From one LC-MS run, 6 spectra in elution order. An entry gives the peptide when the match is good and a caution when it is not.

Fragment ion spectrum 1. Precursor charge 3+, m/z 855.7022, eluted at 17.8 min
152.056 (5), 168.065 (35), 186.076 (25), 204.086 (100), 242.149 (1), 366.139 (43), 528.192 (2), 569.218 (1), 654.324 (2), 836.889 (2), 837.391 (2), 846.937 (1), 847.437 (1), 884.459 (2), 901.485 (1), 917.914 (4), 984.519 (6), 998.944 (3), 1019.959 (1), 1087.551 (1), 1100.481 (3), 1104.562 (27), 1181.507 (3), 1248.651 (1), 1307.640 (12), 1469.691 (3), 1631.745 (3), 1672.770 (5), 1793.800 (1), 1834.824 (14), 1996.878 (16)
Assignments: none made
Sequence: not identified

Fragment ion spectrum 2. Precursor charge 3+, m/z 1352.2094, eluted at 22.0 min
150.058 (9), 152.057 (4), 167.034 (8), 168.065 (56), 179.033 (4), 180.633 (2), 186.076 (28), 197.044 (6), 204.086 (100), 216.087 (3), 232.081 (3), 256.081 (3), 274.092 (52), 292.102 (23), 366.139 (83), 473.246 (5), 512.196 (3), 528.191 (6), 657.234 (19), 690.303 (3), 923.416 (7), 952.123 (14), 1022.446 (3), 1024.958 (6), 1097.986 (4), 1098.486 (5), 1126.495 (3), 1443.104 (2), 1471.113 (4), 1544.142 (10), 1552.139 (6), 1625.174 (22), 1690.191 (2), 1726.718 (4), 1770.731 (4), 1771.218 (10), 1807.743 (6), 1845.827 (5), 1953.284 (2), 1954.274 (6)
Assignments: none made
Sequence: not identified

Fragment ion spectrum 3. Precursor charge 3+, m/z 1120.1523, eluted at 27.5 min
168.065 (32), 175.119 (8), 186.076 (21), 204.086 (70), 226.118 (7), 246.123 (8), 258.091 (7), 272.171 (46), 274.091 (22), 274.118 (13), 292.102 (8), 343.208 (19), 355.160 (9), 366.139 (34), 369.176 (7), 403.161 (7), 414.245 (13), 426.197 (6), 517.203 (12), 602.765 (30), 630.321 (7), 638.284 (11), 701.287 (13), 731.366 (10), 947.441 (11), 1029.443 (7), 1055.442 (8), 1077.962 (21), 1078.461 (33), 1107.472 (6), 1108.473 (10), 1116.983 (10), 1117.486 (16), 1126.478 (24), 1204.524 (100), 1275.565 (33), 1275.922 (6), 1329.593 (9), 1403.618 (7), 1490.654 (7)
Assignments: none made
Sequence: no reliable match

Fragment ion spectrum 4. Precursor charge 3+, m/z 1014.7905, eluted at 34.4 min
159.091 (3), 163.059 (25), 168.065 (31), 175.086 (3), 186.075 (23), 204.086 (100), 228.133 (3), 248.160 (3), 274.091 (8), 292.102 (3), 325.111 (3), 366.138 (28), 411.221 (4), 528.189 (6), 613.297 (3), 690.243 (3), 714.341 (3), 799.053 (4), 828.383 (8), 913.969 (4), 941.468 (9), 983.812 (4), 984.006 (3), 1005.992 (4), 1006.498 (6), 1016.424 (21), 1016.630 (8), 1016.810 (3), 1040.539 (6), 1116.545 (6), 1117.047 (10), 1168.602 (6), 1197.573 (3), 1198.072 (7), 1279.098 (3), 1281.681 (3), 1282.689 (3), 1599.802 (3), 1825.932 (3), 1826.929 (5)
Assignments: none made
Sequence: unassigned

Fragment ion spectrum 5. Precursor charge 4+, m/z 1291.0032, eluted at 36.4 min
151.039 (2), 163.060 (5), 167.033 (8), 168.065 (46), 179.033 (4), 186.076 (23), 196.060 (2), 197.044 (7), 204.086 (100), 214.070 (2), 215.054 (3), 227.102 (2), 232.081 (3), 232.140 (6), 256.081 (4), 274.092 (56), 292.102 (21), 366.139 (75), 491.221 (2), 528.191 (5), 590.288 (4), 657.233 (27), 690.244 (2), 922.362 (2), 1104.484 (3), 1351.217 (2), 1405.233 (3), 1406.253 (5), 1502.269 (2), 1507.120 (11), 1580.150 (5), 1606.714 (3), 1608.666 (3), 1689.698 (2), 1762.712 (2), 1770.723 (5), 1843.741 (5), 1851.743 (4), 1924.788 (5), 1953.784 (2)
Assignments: none made
Sequence: unidentified

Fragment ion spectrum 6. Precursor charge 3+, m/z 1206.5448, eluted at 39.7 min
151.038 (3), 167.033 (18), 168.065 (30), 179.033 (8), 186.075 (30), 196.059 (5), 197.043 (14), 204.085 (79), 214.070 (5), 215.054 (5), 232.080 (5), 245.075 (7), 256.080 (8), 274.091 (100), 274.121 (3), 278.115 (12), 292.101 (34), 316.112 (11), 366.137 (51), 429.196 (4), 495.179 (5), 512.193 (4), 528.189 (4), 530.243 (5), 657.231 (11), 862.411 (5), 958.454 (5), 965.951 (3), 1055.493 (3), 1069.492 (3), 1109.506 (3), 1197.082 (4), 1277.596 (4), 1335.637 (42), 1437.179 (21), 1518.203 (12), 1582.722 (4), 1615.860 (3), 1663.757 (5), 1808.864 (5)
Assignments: none made
Sequence: not identified

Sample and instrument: Digestion protease: trypsin. The data were collected using HCD fragmentation.